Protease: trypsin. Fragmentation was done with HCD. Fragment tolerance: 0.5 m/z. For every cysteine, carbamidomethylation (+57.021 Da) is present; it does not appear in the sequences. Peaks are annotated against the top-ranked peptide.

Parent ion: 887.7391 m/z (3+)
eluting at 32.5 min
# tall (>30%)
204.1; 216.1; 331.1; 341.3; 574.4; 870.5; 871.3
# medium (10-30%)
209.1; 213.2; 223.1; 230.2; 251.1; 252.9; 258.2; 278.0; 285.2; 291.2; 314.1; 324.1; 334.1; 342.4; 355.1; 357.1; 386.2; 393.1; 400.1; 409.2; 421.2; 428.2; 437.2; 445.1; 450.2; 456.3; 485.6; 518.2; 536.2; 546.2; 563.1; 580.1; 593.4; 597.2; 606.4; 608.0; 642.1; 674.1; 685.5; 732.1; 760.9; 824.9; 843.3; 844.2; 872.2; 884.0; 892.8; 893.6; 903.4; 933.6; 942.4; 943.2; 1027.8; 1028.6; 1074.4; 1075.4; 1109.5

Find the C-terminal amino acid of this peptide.
That is lysine (K).

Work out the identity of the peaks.
y2 (204.1), y3 (341.3), y4 (456.3), y7 (903.4), y9 (1074.4), y10++ (606.4), y16++ (942.4), y19++ (1109.5), b2 (216.1), b3 (331.1), b4 (445.1), b3-NH3 (314.1), y9 13C (1075.4)

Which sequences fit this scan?
SQDNYGLVHADLHHGNFNWDHGK
Est. probability: 99%

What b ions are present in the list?
b2, b3 and b4.

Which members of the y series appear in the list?
y2, y3, y4, y7, y9, y10, y16 and y19.